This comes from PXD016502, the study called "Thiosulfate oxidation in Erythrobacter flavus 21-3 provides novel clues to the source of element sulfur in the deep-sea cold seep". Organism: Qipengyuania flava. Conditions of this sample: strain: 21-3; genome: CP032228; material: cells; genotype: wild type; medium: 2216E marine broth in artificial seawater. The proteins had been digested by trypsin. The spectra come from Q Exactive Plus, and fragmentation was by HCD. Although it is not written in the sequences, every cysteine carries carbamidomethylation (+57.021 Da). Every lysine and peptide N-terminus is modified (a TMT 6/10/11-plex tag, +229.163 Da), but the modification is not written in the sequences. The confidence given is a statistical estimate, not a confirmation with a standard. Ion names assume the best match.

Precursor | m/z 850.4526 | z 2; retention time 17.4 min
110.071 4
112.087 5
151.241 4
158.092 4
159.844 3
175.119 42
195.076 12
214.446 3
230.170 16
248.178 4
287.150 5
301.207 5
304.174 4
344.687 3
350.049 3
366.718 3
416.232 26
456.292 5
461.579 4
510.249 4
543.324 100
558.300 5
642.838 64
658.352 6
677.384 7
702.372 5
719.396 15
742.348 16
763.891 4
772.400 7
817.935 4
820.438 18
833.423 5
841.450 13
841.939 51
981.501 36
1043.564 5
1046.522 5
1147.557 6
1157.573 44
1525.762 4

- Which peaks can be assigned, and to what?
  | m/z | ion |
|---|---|
| 175.12 | y(1) +R |
| 456.29 | y(4) +PLA |
| 543.32 | y(5) +S |
| 658.35 | y(6) +D |
| 981.50 | y(9) +PPE |
| 642.84 | y(11)(2+) +FR |
| 301.21 | b(1) +A |
| 416.23 | b(2) +D |
| 719.40 | b(4) +FR |
| 1157.57 | b(8) |
| 158.09 | y(1)-17 |
| 702.37 | b(4)-17 |
| 841.45 | p-18(2+) |
| 841.94 | p-17(2+) |
| 304.17 | int. FR |
| 112.09 | Imm-R-17 |
| 230.17 | intact tag |

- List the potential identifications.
  #1 ADFRPPEDSPLAR (confidence 99%)